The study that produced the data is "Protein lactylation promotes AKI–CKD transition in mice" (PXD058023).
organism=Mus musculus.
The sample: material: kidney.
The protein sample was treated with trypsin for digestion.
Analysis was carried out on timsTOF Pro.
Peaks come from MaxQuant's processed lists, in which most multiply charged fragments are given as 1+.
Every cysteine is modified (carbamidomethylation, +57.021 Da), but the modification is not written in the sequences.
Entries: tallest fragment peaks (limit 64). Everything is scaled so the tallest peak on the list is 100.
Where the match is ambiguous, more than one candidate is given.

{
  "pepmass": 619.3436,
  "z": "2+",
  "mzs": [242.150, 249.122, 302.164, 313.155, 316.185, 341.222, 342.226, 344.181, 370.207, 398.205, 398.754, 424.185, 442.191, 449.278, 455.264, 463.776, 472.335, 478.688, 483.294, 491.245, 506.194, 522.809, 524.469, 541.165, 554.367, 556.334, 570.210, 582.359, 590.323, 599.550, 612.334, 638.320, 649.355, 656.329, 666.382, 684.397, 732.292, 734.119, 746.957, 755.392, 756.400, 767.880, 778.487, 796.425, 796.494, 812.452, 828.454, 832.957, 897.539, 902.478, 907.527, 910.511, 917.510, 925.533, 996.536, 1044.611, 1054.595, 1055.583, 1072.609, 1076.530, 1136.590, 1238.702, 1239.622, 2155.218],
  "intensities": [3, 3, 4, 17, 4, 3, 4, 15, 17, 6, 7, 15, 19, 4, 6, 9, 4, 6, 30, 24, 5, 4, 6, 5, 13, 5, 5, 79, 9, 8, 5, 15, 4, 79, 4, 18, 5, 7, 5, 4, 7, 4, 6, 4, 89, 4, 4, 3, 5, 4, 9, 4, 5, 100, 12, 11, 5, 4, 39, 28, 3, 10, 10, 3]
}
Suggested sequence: IQQLVK(+86.04)EFF
Chance of being right: 0.90
Mods: hydroxyisobutyrylation on K6
Chemical formula: C60H92N12O16
Calculated monoisotopic mass: 1236.6754 Da
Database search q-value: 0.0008
Taxon: Mus musculus
Peptide ends: one end was not made by the enzyme
Peak labels:
* 925.533 = b7
* 796.494 = b6
* 582.359 = b5
* 656.329 = y4
* 1072.609 = b8
* 483.294 = b4
* 442.191 = y3
* 370.207 = b3
* 313.155 = y2
* 638.320 = y4-H2O
* 424.185 = y3-H2O
* 344.181 = int(K(+86.04)E)
* 554.367 = a5
* 996.536 = y7
* 1044.611 = a8
* 907.527 = b7-H2O
* 398.754 = b6 2+
* 778.487 = b6-H2O
* 1054.595 = b8-H2O
* 556.334 = int(LVK(+86.04)E)
* 897.539 = a7
* 1055.583 = b8-NH3
* 316.185 = int(K(+86.04)E-CO)
* 755.392 = y5
* 242.150 = b2